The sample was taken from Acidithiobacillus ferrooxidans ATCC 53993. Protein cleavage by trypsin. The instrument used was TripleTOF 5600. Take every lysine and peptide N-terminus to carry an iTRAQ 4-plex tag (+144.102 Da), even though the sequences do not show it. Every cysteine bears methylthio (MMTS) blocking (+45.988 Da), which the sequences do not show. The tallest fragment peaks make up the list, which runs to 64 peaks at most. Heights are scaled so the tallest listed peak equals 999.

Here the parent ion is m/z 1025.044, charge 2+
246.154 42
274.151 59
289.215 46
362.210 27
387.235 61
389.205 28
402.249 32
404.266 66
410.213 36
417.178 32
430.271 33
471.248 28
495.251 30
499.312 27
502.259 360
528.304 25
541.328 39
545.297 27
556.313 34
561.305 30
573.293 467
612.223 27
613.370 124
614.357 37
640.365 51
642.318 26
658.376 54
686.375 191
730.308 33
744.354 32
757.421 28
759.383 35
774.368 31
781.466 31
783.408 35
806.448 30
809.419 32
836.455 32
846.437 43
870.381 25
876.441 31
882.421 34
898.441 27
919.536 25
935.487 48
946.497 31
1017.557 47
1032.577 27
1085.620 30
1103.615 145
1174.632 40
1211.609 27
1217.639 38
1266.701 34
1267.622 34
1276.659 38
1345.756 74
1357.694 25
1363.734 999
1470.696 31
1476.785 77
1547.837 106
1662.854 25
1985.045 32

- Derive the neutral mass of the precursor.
  In daltons, 2048.073, from (m/z − 1.00728) × 2.

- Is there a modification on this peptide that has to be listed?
  No reportable modification.

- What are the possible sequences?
  ELDAIPYPAVGSLSIGFR (confident)

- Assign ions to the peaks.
  y13 1363.734, b4 573.293, b3 502.259, b5 686.375, y11 1103.615, y15 1547.837, y14 1476.785, b2 387.235, b1 274.151, a1 246.154, y12 1266.701, y8 836.455, b7 946.497, y5-H2O 561.305, y11-H2O 1085.620, a4 545.297, y16 1662.854, b12 1357.694

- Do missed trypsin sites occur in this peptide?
  It has none.